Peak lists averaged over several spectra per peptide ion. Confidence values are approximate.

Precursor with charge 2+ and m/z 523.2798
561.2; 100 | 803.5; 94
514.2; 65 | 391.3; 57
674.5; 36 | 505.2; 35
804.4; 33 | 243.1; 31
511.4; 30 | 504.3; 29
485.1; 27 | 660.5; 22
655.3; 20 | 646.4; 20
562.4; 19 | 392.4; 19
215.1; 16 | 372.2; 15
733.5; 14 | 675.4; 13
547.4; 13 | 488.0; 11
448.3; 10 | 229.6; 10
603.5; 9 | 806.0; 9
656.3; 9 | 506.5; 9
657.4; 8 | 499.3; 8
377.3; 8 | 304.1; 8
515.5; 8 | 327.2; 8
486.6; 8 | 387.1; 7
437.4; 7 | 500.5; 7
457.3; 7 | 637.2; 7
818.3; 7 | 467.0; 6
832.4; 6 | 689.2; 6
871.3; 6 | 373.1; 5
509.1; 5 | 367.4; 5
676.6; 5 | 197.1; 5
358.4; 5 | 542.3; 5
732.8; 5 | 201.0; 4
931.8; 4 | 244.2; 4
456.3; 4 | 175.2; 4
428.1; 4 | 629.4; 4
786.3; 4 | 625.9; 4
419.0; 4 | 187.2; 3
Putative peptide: LEELGISER (secure)
Mods: none
Chemical formula: C44H76N12O17
Monoisotopic mass: 1044.5451 Da
Source protein: Uncharacterized protein YkgG (ykgG, P77433)
Species: Escherichia coli
Fragment annotation: 561.2 [y5]; 803.5 [y7]; 514.2 [p-H2O^2]; 391.3 [y3]; 674.5 [y6]; 804.4 [y7 M+1]; 243.1 [b2]; 504.3 [y4]; 485.1 [b4]; 655.3 [b6]; 392.4 [y3 M+1]; 215.1 [a2]; 372.2 [b3]; 675.4 [y6 M+1]; 656.3 [b6 M+1]; 304.1 [y2]; 457.3 [a4]; 871.3 [b8]; 373.1 [b3 M+1]; 542.3 [b5]; 175.2 [y1]

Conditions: The sample was obtained from Escherichia coli. Precursor fragmentation: CID. Low-resolution MS/MS; allow 0.5 m/z on fragment masses.